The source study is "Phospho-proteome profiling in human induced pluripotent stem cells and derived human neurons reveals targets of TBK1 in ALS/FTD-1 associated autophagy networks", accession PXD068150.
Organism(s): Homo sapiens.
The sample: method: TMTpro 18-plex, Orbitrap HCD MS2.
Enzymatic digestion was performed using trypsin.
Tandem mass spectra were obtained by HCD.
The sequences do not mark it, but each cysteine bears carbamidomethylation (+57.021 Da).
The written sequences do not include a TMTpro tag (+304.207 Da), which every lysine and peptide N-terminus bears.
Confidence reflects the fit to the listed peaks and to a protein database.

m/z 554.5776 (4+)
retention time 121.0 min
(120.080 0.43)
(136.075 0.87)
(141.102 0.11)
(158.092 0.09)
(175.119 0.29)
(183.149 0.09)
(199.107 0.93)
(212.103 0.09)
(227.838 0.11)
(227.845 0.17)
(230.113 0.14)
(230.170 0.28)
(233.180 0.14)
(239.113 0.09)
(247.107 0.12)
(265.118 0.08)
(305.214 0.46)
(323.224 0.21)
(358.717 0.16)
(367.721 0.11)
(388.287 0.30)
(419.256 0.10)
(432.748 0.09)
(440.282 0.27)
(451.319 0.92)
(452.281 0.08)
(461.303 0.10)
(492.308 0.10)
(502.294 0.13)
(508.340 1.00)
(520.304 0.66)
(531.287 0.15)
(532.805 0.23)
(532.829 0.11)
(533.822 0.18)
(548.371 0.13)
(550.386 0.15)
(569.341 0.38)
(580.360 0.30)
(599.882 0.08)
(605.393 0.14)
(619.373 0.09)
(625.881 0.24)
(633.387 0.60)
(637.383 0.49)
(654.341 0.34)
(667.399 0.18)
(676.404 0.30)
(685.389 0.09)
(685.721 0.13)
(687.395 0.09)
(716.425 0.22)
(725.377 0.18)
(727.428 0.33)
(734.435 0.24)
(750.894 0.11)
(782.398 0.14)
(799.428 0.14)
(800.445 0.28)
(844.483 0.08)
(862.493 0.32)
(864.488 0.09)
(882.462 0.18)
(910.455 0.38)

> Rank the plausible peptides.
AKEEAITHFEK (prob. 99%)

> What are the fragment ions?
ion	m/z
immonium F	120.080
intact tag	305.214
y4^2	432.748
y1	451.319
b4^2	533.822
b5^2	569.341
y2	580.360
b6^2	625.881
b7-H2O^2	667.399
b7^2	676.404
y3	727.428
y4	864.488
Likely co-fragmented peptide: GGTLTQYEGK [z=3] - b2 419.256, y2 508.340, b3 520.304, b4 633.387, y3 637.383, b5 734.435, y4 800.445, b6 862.493